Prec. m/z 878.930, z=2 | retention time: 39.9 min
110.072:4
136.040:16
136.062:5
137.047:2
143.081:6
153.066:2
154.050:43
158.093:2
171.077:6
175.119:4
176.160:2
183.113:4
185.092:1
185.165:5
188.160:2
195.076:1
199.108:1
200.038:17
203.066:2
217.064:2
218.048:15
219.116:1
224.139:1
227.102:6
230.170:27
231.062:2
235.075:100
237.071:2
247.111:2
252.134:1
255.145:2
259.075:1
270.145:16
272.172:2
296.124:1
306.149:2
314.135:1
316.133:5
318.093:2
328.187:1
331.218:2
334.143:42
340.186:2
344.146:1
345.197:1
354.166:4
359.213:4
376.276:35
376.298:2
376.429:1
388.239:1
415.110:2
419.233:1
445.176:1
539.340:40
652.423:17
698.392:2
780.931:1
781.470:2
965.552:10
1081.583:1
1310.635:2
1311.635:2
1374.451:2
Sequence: SM[Oxidation]VLDDDSPEIYK[TMT6plex]
Chance of being right: 99%
Other possibilities: none
Elemental formula: C73[13C]4H122N15[15N]O28S
Calculated mass: 1755.8440 Da
Explained intensity: 67%
Backbone bonds with an ion: 8 of 12
Protein: Nexilin (Nexn, Q7TPW1)
Protein positions: 281-293
Organism: Mus musculus
Ion assignments:
| m/z | ion |
|---|---|
| 171.08 | b2-CH4SO+ |
| 185.09 | SP internal |
| 199.11 | PE-CO internal |
| 203.07 | DS internal |
| 217.06 | b2-H2O+ |
| 219.12 | M[Oxidation]V-CO internal |
| 227.10 | PE internal |
| 230.17 | intact tag |
| 231.06 | DD internal |
| 235.08 | b2+ |
| 247.11 | M[Oxidation]V internal |
| 270.15 | b3-CH4SO+ |
| 296.12 | SPE-H2O internal |
| 306.15 | a3+ |
| 314.14 | SPE internal |
| 316.13 | b3-H2O+ |
| 318.09 | DDS internal |
| 328.19 | VLD internal |
| 334.14 | b3+ |
| 340.19 | PEI internal |
| 344.15 | LDD internal |
| 376.28 | y1+ |
| 539.34 | y2+ |
| 652.42 | y3+ |
| 781.47 | y4+ |
| 965.55 | y6+ |
| 1310.64 | y9+ |
| 1311.64 | y9+ 13C |

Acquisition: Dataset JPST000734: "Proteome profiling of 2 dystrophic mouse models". Source species: Mus musculus. Experimental condition: strain: C57BL/6 background; material: tibialis anterior muscle; health: mixed: healthy and Duchenne muscular dystrophy models; time: 80 weeks of age; multiplexed genotypes: wild type, mdx, mdx52 (3 mice each); fraction: IEF fraction 09. Protease used: trypsin. Instrument: Q Exactive, HCD.